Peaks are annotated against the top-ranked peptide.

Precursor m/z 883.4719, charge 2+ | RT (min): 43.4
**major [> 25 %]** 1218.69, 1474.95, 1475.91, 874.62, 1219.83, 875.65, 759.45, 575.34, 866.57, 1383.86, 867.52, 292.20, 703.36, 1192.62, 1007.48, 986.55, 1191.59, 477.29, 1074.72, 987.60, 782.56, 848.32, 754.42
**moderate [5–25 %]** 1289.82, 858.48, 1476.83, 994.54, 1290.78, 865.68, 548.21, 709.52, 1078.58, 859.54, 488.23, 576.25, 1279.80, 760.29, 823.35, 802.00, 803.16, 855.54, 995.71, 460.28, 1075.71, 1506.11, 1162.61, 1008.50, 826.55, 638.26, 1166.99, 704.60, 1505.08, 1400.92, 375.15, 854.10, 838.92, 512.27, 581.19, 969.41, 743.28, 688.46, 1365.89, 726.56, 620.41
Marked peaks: 292.20 = b2; 375.15 = y3; 460.28 = b4-NH3; 477.29 = b4; 488.23 = y4; 548.21 = b5; 575.34 = y5; 576.25 = y5 isotope; 688.46 = y6; 709.52 = y14^2+; 759.45 = y7; 760.29 = y7 isotope; 802.00 = y16^2+; 858.48 = y8; 874.62 = prec-H2O^2+; 987.60 = y9; 1007.48 = b10; 1008.50 = b10 isotope; 1074.72 = y10; 1075.71 = y10 isotope; 1078.58 = b11; 1191.59 = b12; 1218.69 = y12; 1219.83 = y12 isotope; 1289.82 = y13; 1290.78 = y13 isotope; 1474.95 = y15; 1475.91 = y15 isotope
Proposed sequence: YKGQAGSSEVALSLLDK (very high)
Mass error: +2.0 ppm; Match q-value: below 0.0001; Measured neutral mass: 1764.929 Da

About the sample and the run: The sample originates from Cutibacterium granulosum DSM 20700. The proteins had been digested by trypsin. Instrument: Orbitrap Fusion Lumos; fragmentation: CID. Fragment tolerance: 0.5 m/z.